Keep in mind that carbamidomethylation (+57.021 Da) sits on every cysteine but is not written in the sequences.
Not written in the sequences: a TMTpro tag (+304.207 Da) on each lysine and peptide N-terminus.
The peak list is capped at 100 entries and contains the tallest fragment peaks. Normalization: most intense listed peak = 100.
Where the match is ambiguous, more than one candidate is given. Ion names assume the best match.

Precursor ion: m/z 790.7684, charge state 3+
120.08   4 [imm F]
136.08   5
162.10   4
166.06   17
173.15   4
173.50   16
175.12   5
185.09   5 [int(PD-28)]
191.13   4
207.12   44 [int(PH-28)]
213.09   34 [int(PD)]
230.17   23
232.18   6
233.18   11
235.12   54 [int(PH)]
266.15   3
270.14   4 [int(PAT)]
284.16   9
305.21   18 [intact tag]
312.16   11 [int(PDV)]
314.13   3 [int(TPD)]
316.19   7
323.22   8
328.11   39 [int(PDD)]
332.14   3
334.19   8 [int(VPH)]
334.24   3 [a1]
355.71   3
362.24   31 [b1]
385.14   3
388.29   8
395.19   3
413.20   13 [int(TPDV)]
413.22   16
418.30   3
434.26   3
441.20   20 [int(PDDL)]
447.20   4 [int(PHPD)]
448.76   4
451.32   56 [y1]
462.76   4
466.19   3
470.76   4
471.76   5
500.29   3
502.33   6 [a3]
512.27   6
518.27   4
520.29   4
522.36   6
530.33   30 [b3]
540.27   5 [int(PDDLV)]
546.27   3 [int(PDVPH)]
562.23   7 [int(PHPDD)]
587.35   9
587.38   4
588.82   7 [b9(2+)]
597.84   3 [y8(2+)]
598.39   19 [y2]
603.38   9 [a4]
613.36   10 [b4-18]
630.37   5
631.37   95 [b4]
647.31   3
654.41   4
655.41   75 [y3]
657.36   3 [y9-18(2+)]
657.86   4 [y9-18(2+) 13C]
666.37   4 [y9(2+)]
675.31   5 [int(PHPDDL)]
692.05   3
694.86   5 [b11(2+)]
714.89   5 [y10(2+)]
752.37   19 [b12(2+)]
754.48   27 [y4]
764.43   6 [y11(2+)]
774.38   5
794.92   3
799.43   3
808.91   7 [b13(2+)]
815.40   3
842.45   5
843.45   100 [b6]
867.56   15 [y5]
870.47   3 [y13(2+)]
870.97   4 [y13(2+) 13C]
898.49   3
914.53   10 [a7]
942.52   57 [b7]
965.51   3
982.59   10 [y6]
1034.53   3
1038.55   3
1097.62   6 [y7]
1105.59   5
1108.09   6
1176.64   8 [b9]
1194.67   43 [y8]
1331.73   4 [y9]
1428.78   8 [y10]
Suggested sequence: GPATPDVPHPDDLVGFK (prob. 99%)
Mass error: -1.8 ppm | Share of listed intensity explained: 78% | Backbone bonds with an ion: 14 of 16 | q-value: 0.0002 | Measured neutral mass: 2369.283 Da

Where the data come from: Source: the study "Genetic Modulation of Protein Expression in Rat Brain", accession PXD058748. Sample origin: Rattus norvegicus. Experimental condition: material: whole brain. Digested with trypsin. MS instrument: Orbitrap Fusion | fragmentation: HCD.